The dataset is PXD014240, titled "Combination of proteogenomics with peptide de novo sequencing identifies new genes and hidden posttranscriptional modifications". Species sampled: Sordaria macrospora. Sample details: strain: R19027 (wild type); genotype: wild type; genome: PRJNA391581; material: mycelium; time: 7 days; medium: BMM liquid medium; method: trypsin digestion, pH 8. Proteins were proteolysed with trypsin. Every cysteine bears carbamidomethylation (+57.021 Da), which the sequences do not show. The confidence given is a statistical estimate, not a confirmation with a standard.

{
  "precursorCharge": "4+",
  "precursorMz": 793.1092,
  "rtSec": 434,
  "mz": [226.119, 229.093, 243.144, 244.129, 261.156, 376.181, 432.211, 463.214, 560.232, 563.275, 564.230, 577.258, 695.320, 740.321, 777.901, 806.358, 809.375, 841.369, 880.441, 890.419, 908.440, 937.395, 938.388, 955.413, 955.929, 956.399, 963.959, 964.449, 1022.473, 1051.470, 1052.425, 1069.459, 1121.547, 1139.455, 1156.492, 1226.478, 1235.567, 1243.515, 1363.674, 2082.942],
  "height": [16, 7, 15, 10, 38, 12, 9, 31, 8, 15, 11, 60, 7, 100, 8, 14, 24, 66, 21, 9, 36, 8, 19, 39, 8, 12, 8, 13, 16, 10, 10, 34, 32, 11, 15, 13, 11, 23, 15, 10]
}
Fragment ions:
ion	m/z
y2 +NK	261.156
y3 +D	376.181
y4 +S	463.214
y5 +N	577.258
y6 +Y	740.321
y7 +T	841.369
y8 +N	955.413
y9 +N	1069.459
y10 +S	1156.492
y11 +S	1243.515
b7	695.320
b8 +N	809.375
b9 +V	908.440
b10 +N	1022.473
b11 +V	1121.547
b12 +N	1235.567
b13 +K	1363.674
b18++	963.959
y2-H2O	243.144
y2-NH3	244.129
y5-NH3	560.232
y8-H2O	937.395
y8-NH3	938.388
y9-NH3	1052.425
y10-NH3	1139.455
y11-NH3	1226.478
b6-H2O	563.275
b9-H2O	890.419
b20-H2O	2082.942
a9	880.441
int NN	229.093
int PSSYE	564.230
Proposed sequence: GSGNKHNNVNVNKPSSYESSNNTYNSDNK (near certain)
PTMs: none
Calculated mass: 3168.4093 Da
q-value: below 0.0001
Protein: Uncharacterized protein (SMACR_00823, A0A8S9A2A6)
Observed mass: 3168.408 Da
Termini: one end was not made by the enzyme
Order not shown by the fragments: G1-N7, P14-E18, N28-K29